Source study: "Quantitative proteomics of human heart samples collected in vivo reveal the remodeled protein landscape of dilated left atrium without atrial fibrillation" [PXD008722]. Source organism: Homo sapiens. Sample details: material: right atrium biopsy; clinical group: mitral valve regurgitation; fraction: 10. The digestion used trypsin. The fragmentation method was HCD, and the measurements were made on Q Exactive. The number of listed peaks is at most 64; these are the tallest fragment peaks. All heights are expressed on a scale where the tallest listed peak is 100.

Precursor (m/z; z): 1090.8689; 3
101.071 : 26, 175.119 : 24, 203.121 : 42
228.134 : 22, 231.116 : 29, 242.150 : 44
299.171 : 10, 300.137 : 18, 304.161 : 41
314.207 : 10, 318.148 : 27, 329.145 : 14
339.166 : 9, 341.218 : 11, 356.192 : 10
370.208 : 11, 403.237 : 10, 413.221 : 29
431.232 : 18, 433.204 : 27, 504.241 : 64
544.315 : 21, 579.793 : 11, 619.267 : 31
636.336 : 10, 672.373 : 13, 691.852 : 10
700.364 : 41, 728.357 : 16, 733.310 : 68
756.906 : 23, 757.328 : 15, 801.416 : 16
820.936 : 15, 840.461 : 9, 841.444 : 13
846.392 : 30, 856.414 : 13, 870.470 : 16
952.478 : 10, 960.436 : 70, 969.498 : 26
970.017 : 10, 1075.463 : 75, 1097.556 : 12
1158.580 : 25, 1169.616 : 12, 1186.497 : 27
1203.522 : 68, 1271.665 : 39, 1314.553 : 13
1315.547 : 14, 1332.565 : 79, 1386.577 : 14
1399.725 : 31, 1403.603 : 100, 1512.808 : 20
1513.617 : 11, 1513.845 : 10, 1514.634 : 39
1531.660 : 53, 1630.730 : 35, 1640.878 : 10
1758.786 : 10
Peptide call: MVSLLQEKNDLQLQVQAEQDNLNDAEER (99%)
Modified residues: none | Elemental formula: C135H224N40O52S | Calculated monoisotopic mass: 3269.5834 Da | Precursor error: +0.4 ppm | Share of listed intensity explained: 92% | Bond coverage: 24 of 27 | From protein: Myosin-6 (MYH6, P13533) | Position in protein: 879-906 | Protein's organism: Homo sapiens
What each peak is: 175.119 y1, 304.161 y2, 433.204 y3, 504.241 y4, 619.267 y5, 733.310 y6, 846.392 y7, 960.436 y8, 1075.463 y9, 1203.522 y10, 1332.565 y11, 1403.603 y12, 1531.660 y13, 1630.730 y14, 1758.786 y15, 231.116 b2, 318.148 b3, 431.232 b4, 544.315 b5, 672.373 b6, 801.416 b7, 1158.580 b10, 579.793 b10(2+), 1271.665 b11, 636.336 b11(2+), 1399.725 b12, 700.364 b12(2+), 1512.808 b13, 756.906 b13(2+), 1640.878 b14, 820.936 b14(2+), 870.470 b15(2+), 970.017 b17(2+), 1186.497 y10-NH3, 1314.553 y11-H2O, 1315.547 y11-NH3, 1386.577 y12-NH3, 1514.634 y13-NH3, 757.328 y13-H2O(2+), 300.137 b3-H2O, 413.221 b4-H2O, 691.852 b12-NH3(2+), 203.121 a2, 403.237 a4, 228.134 QV internal, 242.150 LQ internal, 299.171 VQA internal, 314.207 SLL internal, 329.145 QAE internal, 341.218 LQV internal, 356.192 QVQ internal, 370.208 QLQ internal, 101.071 Q immonium